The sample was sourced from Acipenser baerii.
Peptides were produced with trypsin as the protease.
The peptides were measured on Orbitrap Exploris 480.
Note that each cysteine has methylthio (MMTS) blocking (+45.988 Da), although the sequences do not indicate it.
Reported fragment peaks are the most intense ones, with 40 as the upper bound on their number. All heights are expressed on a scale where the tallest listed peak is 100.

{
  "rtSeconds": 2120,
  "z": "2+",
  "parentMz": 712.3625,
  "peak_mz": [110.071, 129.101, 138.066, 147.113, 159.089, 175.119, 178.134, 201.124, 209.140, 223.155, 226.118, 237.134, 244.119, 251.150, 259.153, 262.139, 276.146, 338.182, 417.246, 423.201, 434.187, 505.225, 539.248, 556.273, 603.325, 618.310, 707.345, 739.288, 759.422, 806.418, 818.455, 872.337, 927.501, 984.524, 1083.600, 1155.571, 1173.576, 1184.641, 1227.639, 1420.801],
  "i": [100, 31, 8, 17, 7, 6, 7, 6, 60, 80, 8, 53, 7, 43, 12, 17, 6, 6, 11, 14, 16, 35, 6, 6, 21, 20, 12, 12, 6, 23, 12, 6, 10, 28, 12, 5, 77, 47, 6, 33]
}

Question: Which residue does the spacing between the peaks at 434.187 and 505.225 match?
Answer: The gap comes to 71.038. The residue that fits is alanine (A), residue mass 71.037.

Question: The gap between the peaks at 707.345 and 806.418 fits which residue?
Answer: The distance between the peaks is 99.073, which fits the residue mass of valine (V), 99.068.

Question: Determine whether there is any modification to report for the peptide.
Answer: Nope.

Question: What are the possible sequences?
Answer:
1. HIGDLGNVIAGDDK (99%)

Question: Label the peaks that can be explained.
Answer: 110.071: H immonium, 129.101: y1-H2O, 147.113: y1, 223.155: a2, 251.150: b2, 262.139: y2, 423.201: b4, 434.187: y4, 505.225: y5, 618.310: y6, 707.345: b7, 806.418: b8, 1155.571: y12-H2O, 1173.576: y12

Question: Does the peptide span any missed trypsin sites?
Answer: None present.

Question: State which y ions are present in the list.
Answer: y1, y2, y4, y5, y6 and y12.

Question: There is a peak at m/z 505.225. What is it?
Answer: The signal at m/z 505.225 corresponds to y5, namely the last 5 residues (AGDDK), charge 1+.